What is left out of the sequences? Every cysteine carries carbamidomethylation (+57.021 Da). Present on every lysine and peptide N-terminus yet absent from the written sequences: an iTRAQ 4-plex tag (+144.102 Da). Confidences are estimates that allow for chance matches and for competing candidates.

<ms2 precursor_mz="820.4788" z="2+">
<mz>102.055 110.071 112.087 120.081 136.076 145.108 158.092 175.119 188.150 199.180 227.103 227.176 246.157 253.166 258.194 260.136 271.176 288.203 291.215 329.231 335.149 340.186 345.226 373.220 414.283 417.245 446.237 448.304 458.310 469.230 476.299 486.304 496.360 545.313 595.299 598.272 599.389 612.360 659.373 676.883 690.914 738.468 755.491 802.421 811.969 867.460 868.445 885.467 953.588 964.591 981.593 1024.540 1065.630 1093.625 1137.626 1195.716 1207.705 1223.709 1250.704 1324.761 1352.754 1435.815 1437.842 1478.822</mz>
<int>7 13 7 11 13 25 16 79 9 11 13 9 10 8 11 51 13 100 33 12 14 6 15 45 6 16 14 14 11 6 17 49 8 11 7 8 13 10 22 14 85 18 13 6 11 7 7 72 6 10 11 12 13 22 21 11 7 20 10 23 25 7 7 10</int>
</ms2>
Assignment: DILLRPELEELR (very strong)
Chemical formula: C70[13C]3H126N19[15N]O22; Precursor error: +0.2 ppm; Matched intensity: 76%; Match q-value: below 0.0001; Neutral mass: 1638.943 Da; Stretches of unproven order: P6-E7, L8-E9
Marked peaks: 175.119 = y1 | 288.203 = y2 | 417.245 = y3 | 659.373 = y5 | 885.467 = y7 | 690.914 = y11++ | 260.136 = b1 | 373.220 = b2 | 486.304 = b3 | 599.389 = b4 | 755.491 = b5 | 981.593 = b7 | 1223.709 = b9 | 612.360 = b9++ | 1352.754 = b10 | 676.883 = b10++ | 158.092 = y1-NH3 | 271.176 = y2-NH3 | 867.460 = y7-H2O | 868.445 = y7-NH3 | 1024.540 = y8-NH3 | 1137.626 = y9-NH3 | 1250.704 = y10-NH3 | 738.468 = b5-NH3 | 345.226 = a2 | 458.310 = a3 | 953.588 = a7 | 1195.716 = a9 | 1324.761 = a10 | 811.969 = precursor-NH3++ | 199.180 = int. IL-CO | 227.103 = int. PE | 227.176 = int. IL | 340.186 = int. PEL | 469.230 = int. PELE | 496.360 = int. ILLR | 598.272 = int. PELEE | 102.055 = immonium E | 112.087 = immonium R-NH3 | 145.108 = intact tag

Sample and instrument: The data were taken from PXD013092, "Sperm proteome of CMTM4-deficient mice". The sample was taken from Mus musculus. Conditions of this sample: material: sperm; itraq mix: Cmtm4 knockout and wild type. The proteins had been digested by trypsin. Instrument | Q Exactive.